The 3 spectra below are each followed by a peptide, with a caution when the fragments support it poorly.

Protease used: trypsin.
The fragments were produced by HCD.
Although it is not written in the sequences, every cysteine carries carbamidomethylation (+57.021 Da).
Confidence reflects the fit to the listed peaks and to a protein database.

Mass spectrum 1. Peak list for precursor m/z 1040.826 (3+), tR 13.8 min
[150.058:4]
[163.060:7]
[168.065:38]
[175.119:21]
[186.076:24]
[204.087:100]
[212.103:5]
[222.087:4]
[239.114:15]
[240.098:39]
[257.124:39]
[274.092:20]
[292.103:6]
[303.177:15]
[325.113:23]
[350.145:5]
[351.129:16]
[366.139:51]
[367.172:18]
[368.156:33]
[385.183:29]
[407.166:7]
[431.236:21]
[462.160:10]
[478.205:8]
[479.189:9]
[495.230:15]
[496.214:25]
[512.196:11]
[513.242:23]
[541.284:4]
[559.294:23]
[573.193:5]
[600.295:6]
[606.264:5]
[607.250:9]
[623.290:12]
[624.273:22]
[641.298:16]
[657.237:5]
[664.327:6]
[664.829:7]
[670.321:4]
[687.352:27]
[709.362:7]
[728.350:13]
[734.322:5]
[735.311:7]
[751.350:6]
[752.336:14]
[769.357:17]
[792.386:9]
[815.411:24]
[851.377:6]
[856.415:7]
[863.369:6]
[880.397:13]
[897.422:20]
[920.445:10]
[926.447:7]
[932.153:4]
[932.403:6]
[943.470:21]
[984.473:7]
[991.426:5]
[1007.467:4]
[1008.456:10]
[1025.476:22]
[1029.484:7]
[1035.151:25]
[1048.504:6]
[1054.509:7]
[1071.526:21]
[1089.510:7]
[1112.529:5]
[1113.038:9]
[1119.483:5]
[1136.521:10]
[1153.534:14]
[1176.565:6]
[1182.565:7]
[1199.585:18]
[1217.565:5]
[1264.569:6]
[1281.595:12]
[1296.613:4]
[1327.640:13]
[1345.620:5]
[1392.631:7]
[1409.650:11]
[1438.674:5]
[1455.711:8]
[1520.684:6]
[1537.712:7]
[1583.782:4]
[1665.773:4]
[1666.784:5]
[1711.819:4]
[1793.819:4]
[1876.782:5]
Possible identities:
- QQQQQQQQQQQQQQQQQHVTSW(diox)PGK, probability 80%
Peak annotations:
| m/z | ion |
|---|---|
| 239.11 | b2-H2O |
| 240.10 | b2-NH3 |
| 257.12 | b2 |
| 367.17 | b3-H2O |
| 368.16 | b3-NH3 |
| 385.18 | b3 |
| 495.23 | b4-H2O |
| 496.21 | b4-NH3 |
| 513.24 | b4 |
| 600.30 | y10 2+ |
| 623.29 | b5-H2O |
| 624.27 | b5-NH3 |
| 641.30 | b5 |
| 664.33 | y11 2+ |
| 664.83 | y11 2+ isotope |
| 728.35 | y12 2+ |
| 751.35 | b6-H2O |
| 752.34 | b6-NH3 |
| 769.36 | b6 |
| 792.39 | y13 2+ |
| 856.42 | y14 2+ |
| 880.40 | b7-NH3 |
| 897.42 | b7 |
| 920.45 | y15 2+ |
| 926.45 | y8-NH3 |
| 943.47 | y8 |
| 984.47 | y16 2+ |
| 1007.47 | b8-H2O |
| 1008.46 | b8-NH3 |
| 1025.48 | b8 |
| 1035.15 | p-NH3 3+ |
| 1048.50 | y17 2+ |
| 1054.51 | y9-NH3 |
| 1071.53 | y9 |
| 1112.53 | y18 2+ |
| 1113.04 | y18 2+ isotope |
| 1136.52 | b9-NH3 |
| 1153.53 | b9 |
| 1176.57 | y19 2+ |
| 1182.57 | y10-NH3 |
| 1199.59 | y10 |
| 1264.57 | b10-NH3 |
| 1281.60 | b10 |
| 1327.64 | y11 |
| 1392.63 | b11-NH3 |
| 1409.65 | b11 |
| 1438.67 | y12-NH3 |
| 1455.71 | y12 |
| 1520.68 | b12-NH3 |
| 1537.71 | b12 |
| 1583.78 | y13 |
| 1665.77 | b13 |
| 1666.78 | b13 isotope |
| 1711.82 | y14 |
| 1793.82 | b14 |

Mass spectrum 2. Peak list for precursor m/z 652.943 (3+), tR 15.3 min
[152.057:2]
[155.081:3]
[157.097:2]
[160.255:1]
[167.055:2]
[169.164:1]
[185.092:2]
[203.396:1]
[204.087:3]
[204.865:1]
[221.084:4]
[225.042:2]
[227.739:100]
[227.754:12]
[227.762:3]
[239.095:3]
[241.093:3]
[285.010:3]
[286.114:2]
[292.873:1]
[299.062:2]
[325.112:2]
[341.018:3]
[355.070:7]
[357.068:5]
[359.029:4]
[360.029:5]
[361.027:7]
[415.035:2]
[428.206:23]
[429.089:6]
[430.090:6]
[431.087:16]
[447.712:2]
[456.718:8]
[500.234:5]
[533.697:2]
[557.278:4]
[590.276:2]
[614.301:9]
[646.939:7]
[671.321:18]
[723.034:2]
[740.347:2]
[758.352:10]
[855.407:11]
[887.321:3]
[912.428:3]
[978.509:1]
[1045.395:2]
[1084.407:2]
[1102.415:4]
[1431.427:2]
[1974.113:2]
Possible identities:
- GGGGGGNN(deam)GGSGGASGPSGGGGGGGPR, probability 75%
- GGGGGGN(deam)NGGSGGASGPSGGGGGGGPR, probability 15%
Positional isomers that this scan does not fully resolve.
Peak annotations (first sequence):
| m/z | ion |
|---|---|
| 286.11 | b5 |
| 428.21 | y11 2+ |
| 447.71 | y12-H2O 2+ |
| 456.72 | y12 2+ |
| 500.23 | y13 2+ |
| 557.28 | y7 |
| 614.30 | y8 |
| 646.94 | p-H2O 3+ |
| 671.32 | y9 |
| 740.35 | y10-H2O |
| 758.35 | y10 |
| 855.41 | y11 |
| 887.32 | b13 |
| 912.43 | y12 |
| 1045.40 | b15 |
| 1084.41 | b16-H2O |
| 1102.42 | b16 |

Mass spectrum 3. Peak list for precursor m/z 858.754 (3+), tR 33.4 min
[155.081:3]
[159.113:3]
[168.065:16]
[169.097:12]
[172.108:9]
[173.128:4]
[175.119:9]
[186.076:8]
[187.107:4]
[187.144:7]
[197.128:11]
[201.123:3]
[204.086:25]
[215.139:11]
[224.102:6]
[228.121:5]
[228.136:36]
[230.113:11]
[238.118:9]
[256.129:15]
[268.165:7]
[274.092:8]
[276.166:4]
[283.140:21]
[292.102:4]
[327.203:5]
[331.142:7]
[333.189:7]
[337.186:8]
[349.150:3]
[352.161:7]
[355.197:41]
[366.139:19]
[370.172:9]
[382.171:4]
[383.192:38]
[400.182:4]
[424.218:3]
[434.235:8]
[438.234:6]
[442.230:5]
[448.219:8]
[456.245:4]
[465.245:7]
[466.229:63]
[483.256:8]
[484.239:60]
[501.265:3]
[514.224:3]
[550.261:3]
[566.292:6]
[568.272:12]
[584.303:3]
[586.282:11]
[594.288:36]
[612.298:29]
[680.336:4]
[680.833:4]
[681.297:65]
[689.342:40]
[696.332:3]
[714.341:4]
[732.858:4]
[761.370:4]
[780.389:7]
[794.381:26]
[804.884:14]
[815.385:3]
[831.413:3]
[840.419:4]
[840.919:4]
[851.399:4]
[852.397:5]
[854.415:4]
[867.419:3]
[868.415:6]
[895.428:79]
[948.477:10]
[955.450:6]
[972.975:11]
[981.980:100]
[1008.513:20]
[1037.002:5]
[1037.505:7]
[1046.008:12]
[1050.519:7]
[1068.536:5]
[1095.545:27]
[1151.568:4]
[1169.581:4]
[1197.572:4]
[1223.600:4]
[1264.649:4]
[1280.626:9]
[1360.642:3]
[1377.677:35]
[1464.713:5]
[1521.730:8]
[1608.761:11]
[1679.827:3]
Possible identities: unidentified